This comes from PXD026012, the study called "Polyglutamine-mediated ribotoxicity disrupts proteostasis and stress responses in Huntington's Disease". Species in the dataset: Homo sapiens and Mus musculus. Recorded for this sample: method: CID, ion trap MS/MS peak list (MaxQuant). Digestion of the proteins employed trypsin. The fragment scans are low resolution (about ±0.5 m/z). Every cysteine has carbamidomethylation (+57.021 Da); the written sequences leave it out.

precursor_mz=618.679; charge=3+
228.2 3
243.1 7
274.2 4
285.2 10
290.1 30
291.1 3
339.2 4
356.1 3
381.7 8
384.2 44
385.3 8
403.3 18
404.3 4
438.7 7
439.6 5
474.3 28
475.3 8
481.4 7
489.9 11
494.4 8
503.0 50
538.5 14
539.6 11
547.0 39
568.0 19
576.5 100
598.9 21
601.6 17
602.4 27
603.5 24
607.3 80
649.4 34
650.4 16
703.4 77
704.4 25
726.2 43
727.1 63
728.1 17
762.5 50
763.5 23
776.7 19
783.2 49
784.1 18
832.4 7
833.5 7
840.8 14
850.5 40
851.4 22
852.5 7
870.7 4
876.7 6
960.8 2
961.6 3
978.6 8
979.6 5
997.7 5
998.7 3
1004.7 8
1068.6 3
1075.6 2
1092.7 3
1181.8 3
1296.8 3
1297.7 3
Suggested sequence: (carb)-LKVPPAINQFTQALDR
Assignment confidence: 0.60
Runners-up: LK(carb)VPPAINQFTQALDR (prob. 0.25)
The doubt is over which residue is modified.
Identified fragments for the leading candidate: 290.1 -> y2, 403.3 -> y3, 474.3 -> y4, 602.4 -> y5, 703.4 -> y6, 850.5 -> y7, 978.6 -> y8, 489.9 -> y8++, 1092.7 -> y9, 547.0 -> y9++, 285.2 -> b2, 384.2 -> b3, 481.4 -> b4, 649.4 -> b6, 762.5 -> b7, 381.7 -> b7++, 876.7 -> b8, 1004.7 -> b9, 503.0 -> b9++, 576.5 -> b10++, 726.2 -> b13++, 783.2 -> b14++, 832.4 -> y7-H2O, 961.6 -> y8-NH3, 1075.6 -> y9-NH3, 840.8 -> b15++ or y15-H2O++, 404.3 -> y3 iso1, 475.3 -> y4 iso1, 650.4 -> b6 iso1, 704.4 -> y6 iso1, 763.5 -> b7 iso1, 851.4 -> y7 iso1, 979.6 -> y8 iso1